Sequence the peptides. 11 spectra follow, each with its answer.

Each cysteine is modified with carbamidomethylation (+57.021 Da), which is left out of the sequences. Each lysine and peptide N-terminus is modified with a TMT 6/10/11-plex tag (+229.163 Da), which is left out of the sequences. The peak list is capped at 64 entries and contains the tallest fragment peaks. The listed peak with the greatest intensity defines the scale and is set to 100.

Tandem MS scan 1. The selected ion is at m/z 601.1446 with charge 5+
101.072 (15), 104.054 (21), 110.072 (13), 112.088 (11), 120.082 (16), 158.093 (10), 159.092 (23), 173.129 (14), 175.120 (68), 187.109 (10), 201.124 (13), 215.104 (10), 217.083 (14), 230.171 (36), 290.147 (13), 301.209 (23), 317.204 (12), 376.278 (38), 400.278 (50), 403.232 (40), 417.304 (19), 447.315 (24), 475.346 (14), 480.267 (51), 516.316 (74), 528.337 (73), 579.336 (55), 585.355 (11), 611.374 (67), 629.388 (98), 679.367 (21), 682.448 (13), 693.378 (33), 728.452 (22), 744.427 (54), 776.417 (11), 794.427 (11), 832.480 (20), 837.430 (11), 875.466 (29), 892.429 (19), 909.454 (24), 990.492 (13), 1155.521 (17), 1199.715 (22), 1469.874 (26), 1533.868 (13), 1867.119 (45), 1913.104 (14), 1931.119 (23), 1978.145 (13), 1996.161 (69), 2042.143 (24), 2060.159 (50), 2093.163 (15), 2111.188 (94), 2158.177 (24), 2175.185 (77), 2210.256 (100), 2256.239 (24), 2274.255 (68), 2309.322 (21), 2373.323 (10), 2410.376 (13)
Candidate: AVQTVVDEGLARPTLIGRPHVIQM[+15.9949]R
Conf.: 0.90
Formula: C128[13C]4H226N39[15N]O37S
Explained intensity: 62%
Protein: Malic enzyme (NADP) (maeB, Q0KCX7)
Peak identities:
y1: 175.120
y13: 1533.868
y17: 1931.119
y18: 2060.159
y19: 2175.185
y20: 2274.255
y21: 2373.323
b1: 301.209
b2: 400.278
b3: 528.337
b4: 629.388
b5: 728.452
y1-NH3: 158.093
y7-CH4SO: 832.480
y13-CH4SO: 1469.874
y17-CH4SO: 1867.119
y17-H2O: 1913.104
y18-CH4SO: 1996.161
y18-H2O: 2042.143
y19-CH4SO: 2111.188
y19-NH3: 2158.177
y20-CH4SO: 2210.256
y20-H2O: 2256.239
y21-CH4SO: 2309.322
y22-CH4SO: 2410.376
b4-H2O: 611.374
imm(Q): 101.072
imm(M): 104.054
imm(H): 110.072
imm(R-NH3): 112.088
intact tag: 230.171

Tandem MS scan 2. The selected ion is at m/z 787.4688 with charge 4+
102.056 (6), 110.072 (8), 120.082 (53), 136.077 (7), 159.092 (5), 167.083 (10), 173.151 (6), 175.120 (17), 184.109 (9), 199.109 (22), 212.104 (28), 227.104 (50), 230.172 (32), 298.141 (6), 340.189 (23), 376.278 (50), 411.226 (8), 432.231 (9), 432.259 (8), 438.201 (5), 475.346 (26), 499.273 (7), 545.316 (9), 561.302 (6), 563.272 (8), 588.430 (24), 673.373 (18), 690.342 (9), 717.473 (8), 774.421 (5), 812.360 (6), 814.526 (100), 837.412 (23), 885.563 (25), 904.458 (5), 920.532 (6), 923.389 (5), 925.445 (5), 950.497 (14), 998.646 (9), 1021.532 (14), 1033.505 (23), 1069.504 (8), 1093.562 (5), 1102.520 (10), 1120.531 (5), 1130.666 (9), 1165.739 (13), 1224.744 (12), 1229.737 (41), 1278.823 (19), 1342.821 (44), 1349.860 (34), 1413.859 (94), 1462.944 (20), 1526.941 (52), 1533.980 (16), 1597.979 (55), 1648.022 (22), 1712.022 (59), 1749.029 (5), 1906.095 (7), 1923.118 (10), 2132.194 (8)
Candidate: M[+15.9949]ADKPLVLALANPNPEIAPELVK
Conf.: 0.99
Formula: C135[13C]12H247N30[15N]3O39S
Explained intensity: 77%
Protein: Malic enzyme (NAD-binding) (maeA, Q0K6Z3)
Peak identities:
y1: 376.278
y2: 475.346
y3: 588.430
y4: 717.473
y5: 814.526
y6: 885.563
y7: 998.646
y9: 1224.744
b3: 563.272
b4: 920.532
b6: 1130.666
b7: 1229.737
b8: 1342.821
b9: 1413.859
b10: 1526.941
b11: 1597.979
b12: 1712.022
b14: 1923.118
b3-CH4SO: 499.273
b7-CH4SO: 1165.739
b8-CH4SO: 1278.823
b9-CH4SO: 1349.860
b10-CH4SO: 1462.944
b11-CH4SO: 1533.980
b12-CH4SO: 1648.022
b14-NH3: 1906.095
b16-NH3: 2132.194
int. NP-CO: 184.109
int. PE-CO: 199.109
int. NP: 212.104
int. PE: 227.104
int. APE: 298.141
int. PEI: 340.189
int. PEIA: 411.226
int. PNPE: 438.201
imm(E): 102.056
intact tag: 230.172

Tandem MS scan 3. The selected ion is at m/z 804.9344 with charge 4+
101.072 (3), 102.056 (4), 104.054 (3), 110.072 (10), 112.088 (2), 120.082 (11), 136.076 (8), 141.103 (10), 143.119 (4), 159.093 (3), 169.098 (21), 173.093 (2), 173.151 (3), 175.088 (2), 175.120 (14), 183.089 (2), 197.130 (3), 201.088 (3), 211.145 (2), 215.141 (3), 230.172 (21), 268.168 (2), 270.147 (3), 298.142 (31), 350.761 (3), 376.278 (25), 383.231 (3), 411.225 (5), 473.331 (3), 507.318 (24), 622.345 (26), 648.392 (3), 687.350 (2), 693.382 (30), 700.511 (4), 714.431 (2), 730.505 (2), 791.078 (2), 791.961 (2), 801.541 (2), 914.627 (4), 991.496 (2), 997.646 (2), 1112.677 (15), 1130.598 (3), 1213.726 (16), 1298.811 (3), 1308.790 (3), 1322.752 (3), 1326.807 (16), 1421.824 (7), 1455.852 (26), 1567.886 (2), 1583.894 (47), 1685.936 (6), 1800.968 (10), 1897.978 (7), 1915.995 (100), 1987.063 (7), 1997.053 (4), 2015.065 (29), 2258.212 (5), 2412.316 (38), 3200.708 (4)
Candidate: LKPAEDTLEETDDVPAEIVADMK
Conf.: 0.99
Formula: C132[13C]12H237N28[15N]3O48S
Explained intensity: 69%
Protein: Acyl-CoA dehydrogenase (H16_B2555, Q0JY37)
Peak identities:
y1: 376.278
y2: 507.318
y3: 622.345
y4: 693.382
b2: 700.511
b2++: 350.761
b5: 997.646
b6: 1112.677
b7: 1213.726
b8: 1326.807
b9: 1455.852
b11: 1685.936
b12: 1800.968
b13: 1915.995
b14: 2015.065
b8-H2O: 1308.790
b13-H2O: 1897.978
b14-H2O: 1997.053
a8: 1298.811
a14: 1987.063
int. PA-CO: 141.103
int. PA: 169.098
int. AE-CO: 173.093
int. VP: 197.130
int. AE: 201.088
int. TL: 215.141
int. VPA: 268.168
int. PAE: 298.142
int. PAEI: 411.225
imm(E): 102.056
imm(M): 104.054
intact tag: 230.172

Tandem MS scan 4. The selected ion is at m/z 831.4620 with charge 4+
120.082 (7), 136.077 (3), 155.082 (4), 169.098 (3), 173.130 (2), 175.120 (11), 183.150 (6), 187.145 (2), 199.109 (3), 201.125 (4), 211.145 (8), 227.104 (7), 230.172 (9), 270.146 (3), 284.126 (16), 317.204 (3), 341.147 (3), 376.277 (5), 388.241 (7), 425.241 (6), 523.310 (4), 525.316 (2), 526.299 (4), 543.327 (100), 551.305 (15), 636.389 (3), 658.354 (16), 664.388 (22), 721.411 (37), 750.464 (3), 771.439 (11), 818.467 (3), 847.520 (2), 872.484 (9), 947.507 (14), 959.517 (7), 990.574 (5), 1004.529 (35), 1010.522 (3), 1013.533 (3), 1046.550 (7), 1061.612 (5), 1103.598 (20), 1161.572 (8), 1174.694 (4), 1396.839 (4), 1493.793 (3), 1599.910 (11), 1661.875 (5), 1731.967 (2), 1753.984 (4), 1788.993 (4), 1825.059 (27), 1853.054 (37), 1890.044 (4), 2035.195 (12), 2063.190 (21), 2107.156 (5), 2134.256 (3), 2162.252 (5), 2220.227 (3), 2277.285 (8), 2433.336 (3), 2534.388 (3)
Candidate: SAYLGPEGVLAGVRPGVPLVDSSTIDPATVR
Conf.: 0.99
Formula: C145[13C]4H245N38[15N]O46
Explained intensity: 90%
Protein: 3-hydroxyisobutyrate dehydrogenase (mmsB, Q0K1Z3)
Peak identities:
y1: 175.120
y5: 543.327
y6: 658.354
y7: 771.439
y8: 872.484
y9: 959.517
y10: 1046.550
y11: 1161.572
y21: 2107.156
y22: 2220.227
b1: 317.204
b2: 388.241
b3: 551.305
b4: 664.388
b5: 721.411
b6: 818.467
b7: 947.507
b8: 1004.529
b9: 1103.598
b14: 1599.910
b16: 1753.984
b17: 1853.054
b19: 2063.190
b20: 2162.252
b21: 2277.285
y5-H2O: 525.316
y5-NH3: 526.299
b23-H2O: 2433.336
b24-H2O: 2534.388
a3: 523.310
a4: 636.389
a17: 1825.059
a19: 2035.195
a20: 2134.256
int. GP: 155.082
int. PA: 169.098
int. TV-CO: 173.130
int. PL-CO: 183.150
int. PE-CO: 199.109
int. TV: 201.125
int. PL: 211.145
int. PE: 227.104
int. PAT: 270.146
int. GPE: 284.126
int. GPEG: 341.147
int. PLVD: 425.241
imm(Y): 136.077
intact tag: 230.172

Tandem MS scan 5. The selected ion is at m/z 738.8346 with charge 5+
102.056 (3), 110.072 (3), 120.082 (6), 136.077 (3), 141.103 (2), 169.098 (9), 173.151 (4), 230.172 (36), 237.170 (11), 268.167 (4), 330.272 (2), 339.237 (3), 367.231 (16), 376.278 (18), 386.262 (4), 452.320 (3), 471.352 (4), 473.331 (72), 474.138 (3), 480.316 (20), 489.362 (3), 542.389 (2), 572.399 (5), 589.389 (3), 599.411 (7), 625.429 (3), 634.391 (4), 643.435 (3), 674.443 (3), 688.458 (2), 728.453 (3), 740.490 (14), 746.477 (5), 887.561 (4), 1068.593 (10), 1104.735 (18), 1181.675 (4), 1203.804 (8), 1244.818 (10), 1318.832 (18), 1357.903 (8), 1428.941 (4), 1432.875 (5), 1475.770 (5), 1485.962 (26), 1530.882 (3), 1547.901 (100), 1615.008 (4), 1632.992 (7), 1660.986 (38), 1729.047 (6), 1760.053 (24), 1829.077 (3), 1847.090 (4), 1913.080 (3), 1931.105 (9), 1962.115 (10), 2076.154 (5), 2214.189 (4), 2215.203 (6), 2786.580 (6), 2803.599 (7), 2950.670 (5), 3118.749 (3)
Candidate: HLPGIKVDNDLVSDNEGALKFPAVPK
Conf.: 0.99
Formula: C157[13C]16H281N37[15N]4O46
Explained intensity: 90%
Protein: Dihydrolipoyl dehydrogenase (odhL, P52992)
Peak identities:
y1: 376.278
y2: 473.331
y2++: 237.170
y3: 572.399
y4: 643.435
y5: 740.490
y6: 887.561
y7: 1244.818
y8: 1357.903
y9: 1428.941
y10: 1485.962
y11: 1615.008
y12: 1729.047
y14: 1931.105
b1: 367.231
b2: 480.316
b4: 634.391
b6: 1104.735
b7: 1203.804
b8: 1318.832
b9: 1432.875
b10: 1547.901
b11: 1660.986
b12: 1760.053
b13: 1847.090
b14: 1962.115
b15: 2076.154
b20: 2803.599
b21: 2950.670
b23: 3118.749
y4-H2O: 625.429
b10-NH3: 1530.882
b13-H2O: 1829.077
b20-NH3: 2786.580
a1: 339.237
a2: 452.320
a11: 1632.992
int. PA-CO: 141.103
int. PA: 169.098
int. LPG: 268.167
int. IK: 471.352
int. ALK: 542.389
int. GALK: 599.411
imm(E): 102.056
imm(H): 110.072
imm(F): 120.082
intact tag: 230.172

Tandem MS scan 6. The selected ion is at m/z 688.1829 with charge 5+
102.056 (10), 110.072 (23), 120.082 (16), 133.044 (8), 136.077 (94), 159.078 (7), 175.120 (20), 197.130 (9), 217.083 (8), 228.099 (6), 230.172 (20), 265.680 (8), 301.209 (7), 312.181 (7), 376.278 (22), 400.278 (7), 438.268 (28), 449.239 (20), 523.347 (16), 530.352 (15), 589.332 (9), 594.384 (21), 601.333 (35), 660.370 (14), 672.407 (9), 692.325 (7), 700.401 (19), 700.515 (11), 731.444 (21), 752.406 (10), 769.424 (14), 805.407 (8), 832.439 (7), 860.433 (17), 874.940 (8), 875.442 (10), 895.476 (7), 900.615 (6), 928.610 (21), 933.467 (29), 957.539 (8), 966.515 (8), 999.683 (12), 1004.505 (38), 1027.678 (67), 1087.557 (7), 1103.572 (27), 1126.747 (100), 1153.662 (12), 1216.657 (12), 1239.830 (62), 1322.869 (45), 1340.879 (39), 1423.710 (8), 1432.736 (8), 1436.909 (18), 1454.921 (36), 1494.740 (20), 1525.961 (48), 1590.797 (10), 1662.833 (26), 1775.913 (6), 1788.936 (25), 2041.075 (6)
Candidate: KIPMVVLTNAYSASASEIVAGALQDHHR
Conf.: 0.99
Formula: C146[13C]8H252N40[15N]2O44S
Explained intensity: 65%
Protein: C-terminal processing peptidase-3, periplasmic (ctp, Q0KET9)
Peak identities:
y1: 175.120
y2: 312.181
y3: 449.239
y5: 692.325
y6: 805.407
y8: 933.467
y9: 1004.505
y10: 1103.572
y11: 1216.657
y13: 1432.736
y15: 1590.797
y17++: 874.940
b2: 700.515
b4: 928.610
b5: 1027.678
b6: 1126.747
b7: 1239.830
b8: 1340.879
b9: 1454.921
b10: 1525.961
b8-H2O: 1322.869
b9-H2O: 1436.909
a4: 900.615
a5: 999.683
int. SA: 159.078
int. SE: 217.083
imm(E): 102.056
imm(H): 110.072
imm(Y): 136.077
intact tag: 230.172
y17++ iso1: 875.442

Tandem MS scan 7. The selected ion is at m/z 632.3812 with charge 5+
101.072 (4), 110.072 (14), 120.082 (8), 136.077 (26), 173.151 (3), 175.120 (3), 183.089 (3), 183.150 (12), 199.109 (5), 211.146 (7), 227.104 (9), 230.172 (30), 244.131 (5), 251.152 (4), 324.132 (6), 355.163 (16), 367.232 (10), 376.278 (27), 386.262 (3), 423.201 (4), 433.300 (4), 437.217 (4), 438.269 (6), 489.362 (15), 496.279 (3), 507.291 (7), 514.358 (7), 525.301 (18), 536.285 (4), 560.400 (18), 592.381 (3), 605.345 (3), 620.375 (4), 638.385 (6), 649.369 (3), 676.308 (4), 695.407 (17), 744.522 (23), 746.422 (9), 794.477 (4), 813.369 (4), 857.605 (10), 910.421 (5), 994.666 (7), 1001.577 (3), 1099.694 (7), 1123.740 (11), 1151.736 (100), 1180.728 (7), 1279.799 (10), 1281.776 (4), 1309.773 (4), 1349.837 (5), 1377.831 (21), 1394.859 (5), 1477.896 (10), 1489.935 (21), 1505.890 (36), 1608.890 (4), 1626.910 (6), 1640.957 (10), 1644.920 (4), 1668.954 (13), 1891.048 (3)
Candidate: HASLGVKPEQYPIVGEHLLAAIK
Conf.: 0.99
Formula: C138[13C]12H244N33[15N]3O37
Explained intensity: 84%
Protein: Flavohemoprotein (hmp, P39662)
Peak identities:
y1: 376.278
y2: 489.362
y3: 560.400
y5: 744.522
y6: 857.605
y7: 994.666
y9: 1180.728
y10: 1279.799
y12: 1489.935
b1: 367.232
b2: 438.269
b3: 525.301
b4: 638.385
b5: 695.407
b6: 794.477
b7: 1151.736
b9: 1377.831
b10: 1505.890
b11: 1668.954
b3-H2O: 507.291
b4-H2O: 620.375
a7: 1123.740
a9: 1349.837
a10: 1477.896
a11: 1640.957
int. PI-CO: 183.150
int. PE-CO: 199.109
int. PI: 211.146
int. PE: 227.104
int. HL: 251.152
int. GEH: 324.132
int. PEQ: 355.163
int. VGEH: 423.201
int. GEHL: 437.217
int. PIVGE: 496.279
int. GVK: 514.358
imm(Q): 101.072
imm(H): 110.072
imm(Y): 136.077
intact tag: 230.172

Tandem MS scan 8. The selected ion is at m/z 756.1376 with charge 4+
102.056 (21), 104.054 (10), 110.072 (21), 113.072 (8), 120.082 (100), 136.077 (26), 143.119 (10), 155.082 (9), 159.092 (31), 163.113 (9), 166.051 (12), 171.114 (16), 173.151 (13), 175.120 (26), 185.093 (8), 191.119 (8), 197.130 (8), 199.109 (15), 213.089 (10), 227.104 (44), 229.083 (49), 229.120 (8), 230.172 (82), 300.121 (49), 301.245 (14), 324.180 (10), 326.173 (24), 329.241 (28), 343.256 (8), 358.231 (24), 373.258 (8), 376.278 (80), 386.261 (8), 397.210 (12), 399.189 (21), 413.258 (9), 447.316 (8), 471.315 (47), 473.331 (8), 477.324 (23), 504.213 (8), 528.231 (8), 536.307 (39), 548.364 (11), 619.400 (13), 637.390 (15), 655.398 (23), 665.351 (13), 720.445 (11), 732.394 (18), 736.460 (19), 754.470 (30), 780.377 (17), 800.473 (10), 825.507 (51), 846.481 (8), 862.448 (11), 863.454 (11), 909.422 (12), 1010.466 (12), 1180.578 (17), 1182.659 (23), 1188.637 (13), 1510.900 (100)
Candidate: QIPSVAFTDPEVAWAGLTEDECK
Conf.: 0.99
Formula: C129[13C]8H211N29[15N]2O43S
Explained intensity: 47%
Protein: Dihydrolipoyl dehydrogenase (pdhL, Q0KBV8)
Peak identities:
y1: 376.278
y2: 536.307
y3: 665.351
y4: 780.377
y5: 909.422
y6: 1010.466
y8: 1180.578
b1: 358.231
b2: 471.315
b4: 655.398
b5: 754.470
b6: 825.507
b4-H2O: 637.390
b5-H2O: 736.460
int. PEV: 326.173
int. PEVA: 397.210
imm(E): 102.056
imm(F): 120.082
imm(W): 159.092
intact tag: 230.172

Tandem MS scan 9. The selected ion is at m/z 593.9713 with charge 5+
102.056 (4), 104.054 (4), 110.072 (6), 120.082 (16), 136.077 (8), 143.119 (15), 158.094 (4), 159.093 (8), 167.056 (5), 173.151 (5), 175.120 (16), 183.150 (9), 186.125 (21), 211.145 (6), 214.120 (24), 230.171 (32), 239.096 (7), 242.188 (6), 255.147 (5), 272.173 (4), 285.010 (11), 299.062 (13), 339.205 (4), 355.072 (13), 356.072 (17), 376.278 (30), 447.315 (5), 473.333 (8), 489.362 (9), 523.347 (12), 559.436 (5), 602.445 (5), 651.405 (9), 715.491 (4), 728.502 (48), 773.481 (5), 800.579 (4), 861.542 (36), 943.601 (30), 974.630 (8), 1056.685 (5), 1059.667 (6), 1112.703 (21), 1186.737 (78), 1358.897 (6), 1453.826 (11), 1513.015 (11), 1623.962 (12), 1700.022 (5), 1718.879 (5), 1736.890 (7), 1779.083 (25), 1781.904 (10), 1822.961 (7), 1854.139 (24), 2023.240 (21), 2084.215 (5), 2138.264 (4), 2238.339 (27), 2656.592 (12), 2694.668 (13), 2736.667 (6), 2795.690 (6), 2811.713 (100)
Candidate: KQLDIVKPEDLGVDVKPR
Conf.: 0.99
Formula: C123[13C]16H237N29[15N]4O36
Explained intensity: 36%
Protein: Electron transfer flavoprotein subunit beta (fixA, Q0KDG0)
Peak identities:
y1: 175.120
y2: 272.173
y4: 728.502
y8: 1112.703
y11: 1453.826
y14: 2023.240
y15: 2138.264
b2: 715.491
b4: 943.601
b5: 1056.685
b7: 1513.015
b10: 1854.139
b14: 2238.339
b16: 2694.668
y1-NH3: 158.094
y2-NH3: 255.147
b9-NH3++: 861.542
a1: 559.436
a3: 800.579
imm(E): 102.056
intact tag: 230.171

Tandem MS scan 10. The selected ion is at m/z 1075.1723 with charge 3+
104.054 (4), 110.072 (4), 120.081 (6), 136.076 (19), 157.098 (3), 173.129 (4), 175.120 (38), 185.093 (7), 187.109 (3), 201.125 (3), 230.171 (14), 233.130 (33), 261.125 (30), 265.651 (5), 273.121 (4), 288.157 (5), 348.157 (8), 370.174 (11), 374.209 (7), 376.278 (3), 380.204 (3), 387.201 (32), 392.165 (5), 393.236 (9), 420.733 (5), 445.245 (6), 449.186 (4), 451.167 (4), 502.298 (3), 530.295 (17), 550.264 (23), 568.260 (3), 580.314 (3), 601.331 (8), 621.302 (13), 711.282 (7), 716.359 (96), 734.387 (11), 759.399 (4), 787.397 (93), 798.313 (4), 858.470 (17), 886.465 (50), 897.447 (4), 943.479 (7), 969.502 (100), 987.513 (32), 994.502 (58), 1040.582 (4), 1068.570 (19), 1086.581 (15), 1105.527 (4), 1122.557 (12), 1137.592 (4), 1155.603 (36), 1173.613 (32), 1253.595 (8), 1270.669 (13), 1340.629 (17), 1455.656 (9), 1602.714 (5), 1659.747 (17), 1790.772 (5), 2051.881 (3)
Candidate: YHADAVTVSPYMGFDSMQPYLAYPDR
Conf.: 0.99
Formula: C144[13C]4H212N33[15N]O43S2
Explained intensity: 96%
Protein: Orotidine 5'-phosphate decarboxylase (pyrF, Q0K6Y9)
Peak identities:
y1: 175.120
y3: 387.201
y4: 550.264
y5: 621.302
y6: 734.387
y7: 897.447
y8: 994.502
y9: 1122.557
y10: 1253.595
y11: 1340.629
y12: 1455.656
y13: 1602.714
y14: 1659.747
b1: 393.236
b2: 530.295
b2++: 265.651
b3: 601.331
b4: 716.359
b5: 787.397
b6: 886.465
b7: 987.513
b8: 1086.581
b9: 1173.613
b10: 1270.669
y2-NH3: 273.121
y3-NH3: 370.174
y9-NH3: 1105.527
b7-H2O: 969.502
b8-H2O: 1068.570
b9-H2O: 1155.603
a2: 502.298
a5: 759.399
a6: 858.470
int. SP-CO: 157.098
int. VT-CO: 173.129
int. SP: 185.093
int. VS: 187.109
int. VT: 201.125
int. PY-CO: 233.130
int. PY: 261.125
int. TVS: 288.157
int. SPY: 348.157
int. PYL: 374.209
int. PYM: 392.165
int. PYLA: 445.245
int. PYMG: 449.186
int. MGFD: 451.167
int. PYMGFD: 711.282
imm(M): 104.054
imm(H): 110.072
imm(F): 120.081
imm(Y): 136.076
intact tag: 230.171

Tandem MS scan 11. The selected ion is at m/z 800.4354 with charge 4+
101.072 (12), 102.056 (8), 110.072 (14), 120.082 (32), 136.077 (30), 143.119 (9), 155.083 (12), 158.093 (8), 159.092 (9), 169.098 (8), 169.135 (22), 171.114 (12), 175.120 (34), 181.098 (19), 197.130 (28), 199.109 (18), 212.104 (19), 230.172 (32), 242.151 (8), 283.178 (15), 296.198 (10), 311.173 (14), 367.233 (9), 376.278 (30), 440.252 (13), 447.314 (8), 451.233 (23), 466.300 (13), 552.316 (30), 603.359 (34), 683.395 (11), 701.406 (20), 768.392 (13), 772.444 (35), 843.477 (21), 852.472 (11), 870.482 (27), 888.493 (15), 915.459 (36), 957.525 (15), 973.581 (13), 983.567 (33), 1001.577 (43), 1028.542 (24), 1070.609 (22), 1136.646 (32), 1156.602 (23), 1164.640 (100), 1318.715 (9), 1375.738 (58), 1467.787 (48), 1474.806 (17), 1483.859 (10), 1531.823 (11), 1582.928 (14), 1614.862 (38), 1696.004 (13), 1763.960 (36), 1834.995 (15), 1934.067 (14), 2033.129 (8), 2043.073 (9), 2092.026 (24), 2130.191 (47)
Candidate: HVHPSTLYPGGVGTVPTIQLFTDYITR
Conf.: 0.99
Formula: C145[13C]4H229N36[15N]O41
Explained intensity: 68%
Protein: Hydrogenase (PHG065, Q7WXQ3)
Peak identities:
y1: 175.120
y4: 552.316
y6: 768.392
y7: 915.459
y8: 1028.542
y9: 1156.602
y12: 1467.787
b1: 367.233
b2: 466.300
b3: 603.359
b6: 888.493
b7: 1001.577
b8: 1164.640
b10: 1318.715
b11: 1375.738
b12: 1474.806
b13: 1531.823
y1-NH3: 158.093
b6-H2O: 870.482
b7-H2O: 983.567
b14-H2O: 1614.862
a7: 973.581
a8: 1136.646
int. PG: 155.083
int. VP-CO: 169.135
int. PT-CO: 171.114
int. PT-H2O: 181.098
int. VP: 197.130
int. PT: 199.109
int. PGG: 212.104
int. IQ: 242.151
int. PGGV: 311.173
int. PTIQ: 440.252
imm(Q): 101.072
imm(H): 110.072
imm(F): 120.082
imm(Y): 136.077
intact tag: 230.172

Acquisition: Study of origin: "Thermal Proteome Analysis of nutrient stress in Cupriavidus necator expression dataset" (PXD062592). The sample was prepared from Cupriavidus necator H16. Enzyme: trypsin. Spectra from Q Exactive. Processing: isotope clusters collapsed and converted to charge 1; other peaks left as measured.